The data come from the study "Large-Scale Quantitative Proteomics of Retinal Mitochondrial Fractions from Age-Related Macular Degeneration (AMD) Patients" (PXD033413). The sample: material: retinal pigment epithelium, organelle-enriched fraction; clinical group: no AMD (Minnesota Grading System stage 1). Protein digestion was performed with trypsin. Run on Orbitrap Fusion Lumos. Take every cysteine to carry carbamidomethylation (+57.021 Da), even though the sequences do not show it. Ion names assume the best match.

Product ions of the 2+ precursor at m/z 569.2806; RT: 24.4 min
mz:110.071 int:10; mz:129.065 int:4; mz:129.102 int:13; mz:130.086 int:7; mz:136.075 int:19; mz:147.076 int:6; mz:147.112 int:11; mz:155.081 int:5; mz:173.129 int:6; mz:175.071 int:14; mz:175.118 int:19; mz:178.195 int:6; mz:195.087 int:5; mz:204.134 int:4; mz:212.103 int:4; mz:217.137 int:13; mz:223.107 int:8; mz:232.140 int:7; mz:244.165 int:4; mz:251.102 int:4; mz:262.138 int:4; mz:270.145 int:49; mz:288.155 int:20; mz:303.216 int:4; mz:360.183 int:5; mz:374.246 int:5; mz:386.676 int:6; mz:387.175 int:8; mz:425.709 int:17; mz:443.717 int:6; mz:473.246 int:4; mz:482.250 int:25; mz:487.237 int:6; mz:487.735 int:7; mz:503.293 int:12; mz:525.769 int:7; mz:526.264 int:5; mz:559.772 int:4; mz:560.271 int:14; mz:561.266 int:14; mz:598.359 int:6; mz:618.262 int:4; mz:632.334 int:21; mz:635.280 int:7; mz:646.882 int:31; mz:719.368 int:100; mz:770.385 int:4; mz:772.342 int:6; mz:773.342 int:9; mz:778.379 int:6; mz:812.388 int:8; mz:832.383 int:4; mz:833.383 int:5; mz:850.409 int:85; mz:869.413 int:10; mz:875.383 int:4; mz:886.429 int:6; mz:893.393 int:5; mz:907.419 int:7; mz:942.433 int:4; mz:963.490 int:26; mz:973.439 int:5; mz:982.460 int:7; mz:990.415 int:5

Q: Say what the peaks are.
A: 175.118 = y1+ +R, 303.216 = y2+ +K, 374.246 = y3+ +A, 503.293 = y4+ +E, 632.334 = y5+ +E, 719.368 = y6+ +S, 360.183 = y6++, 850.409 = y7+ +M, 425.709 = y7++, 963.490 = y8+ +L, 482.250 = y8++, 525.769 = y9++ +S, 175.071 = b2+ +SS, 288.155 = b3+ +L, 833.383 = y7-NH3+, 473.246 = y8-H2O++, 270.145 = b3-H2O+, 147.076 = a2+, 560.271 = parent-H2O++

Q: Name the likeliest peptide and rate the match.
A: SSLMSEEAKR (99%)

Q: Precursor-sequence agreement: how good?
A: Against the calculated m/z of 569.2821, the error is -2.6 ppm.

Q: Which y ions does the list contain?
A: y1, y2, y3, y4, y5, y6, y7, y8 and y9.

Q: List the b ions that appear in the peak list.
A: b2 and b3.